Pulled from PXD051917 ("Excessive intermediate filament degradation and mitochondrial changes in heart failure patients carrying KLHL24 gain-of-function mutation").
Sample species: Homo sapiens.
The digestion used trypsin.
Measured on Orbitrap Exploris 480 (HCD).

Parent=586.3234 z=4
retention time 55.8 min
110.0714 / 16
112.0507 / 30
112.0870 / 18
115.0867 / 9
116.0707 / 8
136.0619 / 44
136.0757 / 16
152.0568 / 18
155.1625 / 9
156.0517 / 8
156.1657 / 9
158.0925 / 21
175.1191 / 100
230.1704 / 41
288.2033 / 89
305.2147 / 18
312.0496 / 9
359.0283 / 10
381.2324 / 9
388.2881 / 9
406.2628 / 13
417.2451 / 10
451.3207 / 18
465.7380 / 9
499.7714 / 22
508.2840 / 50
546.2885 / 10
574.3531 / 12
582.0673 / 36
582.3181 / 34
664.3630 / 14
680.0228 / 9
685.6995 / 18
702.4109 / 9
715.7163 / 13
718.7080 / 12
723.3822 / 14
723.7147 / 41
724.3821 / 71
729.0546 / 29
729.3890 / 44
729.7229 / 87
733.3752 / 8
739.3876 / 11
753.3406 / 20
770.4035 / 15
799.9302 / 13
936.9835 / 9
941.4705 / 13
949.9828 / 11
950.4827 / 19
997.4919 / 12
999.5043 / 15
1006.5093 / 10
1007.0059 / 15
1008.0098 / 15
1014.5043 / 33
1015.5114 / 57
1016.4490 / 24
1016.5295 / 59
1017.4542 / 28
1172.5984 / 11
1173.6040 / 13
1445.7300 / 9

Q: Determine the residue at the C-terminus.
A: R = arginine.

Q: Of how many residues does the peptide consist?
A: 14 residues.

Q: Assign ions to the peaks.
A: 175.1191 = y1 +R; 288.2033 = y2 +L; 417.2451 = y3 +E; 546.2885 = y4 +E; 664.3630 = y8^2; 770.4035 = y10^2 +PD; 508.2840 = b6^2; 685.6995 = b12^3; 158.0925 = y1-17; 499.7714 = b6-17^2; 582.0673 = precursor-17^4; 112.0870 = imm(R-17); 136.0757 = imm(Y); 305.2147 = cleaved tag; 582.3181 = precursor-17^4 13C

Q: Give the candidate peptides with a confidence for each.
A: [+304.2071]-RGERPDYK[+304.2071]GEEELR (0.99)

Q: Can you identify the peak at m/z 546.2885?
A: The annotation at m/z 546.2885 is y4, which stands for the last 4 residues (EELR), charge 1+.